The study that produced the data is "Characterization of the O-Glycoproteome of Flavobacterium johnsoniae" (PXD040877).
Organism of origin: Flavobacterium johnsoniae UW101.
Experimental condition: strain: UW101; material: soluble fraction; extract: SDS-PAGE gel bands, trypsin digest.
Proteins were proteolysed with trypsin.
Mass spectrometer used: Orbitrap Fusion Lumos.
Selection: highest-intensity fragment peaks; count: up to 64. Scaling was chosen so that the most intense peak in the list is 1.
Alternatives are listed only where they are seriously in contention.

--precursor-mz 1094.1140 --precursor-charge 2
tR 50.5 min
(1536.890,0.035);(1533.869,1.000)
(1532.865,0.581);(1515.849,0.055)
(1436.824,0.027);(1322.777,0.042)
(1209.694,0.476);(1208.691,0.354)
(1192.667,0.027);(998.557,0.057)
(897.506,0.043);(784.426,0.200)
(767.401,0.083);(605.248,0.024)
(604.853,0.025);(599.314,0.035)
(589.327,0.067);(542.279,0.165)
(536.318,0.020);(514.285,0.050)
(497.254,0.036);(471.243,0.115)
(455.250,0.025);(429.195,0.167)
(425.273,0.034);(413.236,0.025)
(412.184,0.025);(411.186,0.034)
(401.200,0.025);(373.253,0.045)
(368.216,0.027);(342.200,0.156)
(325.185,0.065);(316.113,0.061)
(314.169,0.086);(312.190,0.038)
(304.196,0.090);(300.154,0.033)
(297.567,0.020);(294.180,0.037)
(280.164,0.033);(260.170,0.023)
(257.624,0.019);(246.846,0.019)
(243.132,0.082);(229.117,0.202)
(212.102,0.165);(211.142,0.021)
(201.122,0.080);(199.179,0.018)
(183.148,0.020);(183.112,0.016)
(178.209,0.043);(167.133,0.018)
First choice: DLIEAIPNLPITLPANELGR(me2) (confidence 90%)
Error: -8.1 ppm
Bond coverage: 11 of 19
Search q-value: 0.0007
Source protein: RagB/SusD domain protein (Fjoh_1561, A5FJL9)
Observed mass: 2186.213 Da
Fragment assignments: {"183.15": "int(IP-CO)", "201.12": "a2", "211.14": "int(IP)", "212.10": "int(PN)", "229.12": "b2", "243.13": "int(IE)", "260.17": "y2", "294.18": "int(PIT-H2O)", "300.15": "int(ELG)", "312.19": "int(PIT)", "314.17": "int(IEA)", "325.19": "int(IPN)", "342.20": "b3", "373.25": "y3", "425.27": "int(LPIT)", "471.24": "b4", "514.29": "a5", "542.28": "b5", "599.31": "y5-NH3", "604.85": "y11++", "767.40": "y7-NH3", "784.43": "y7", "897.51": "y8", "998.56": "y9", "1208.69": "y11", "1209.69": "y11 isotope", "1515.85": "y14-NH3", "1532.87": "y14", "1533.87": "y14 isotope"}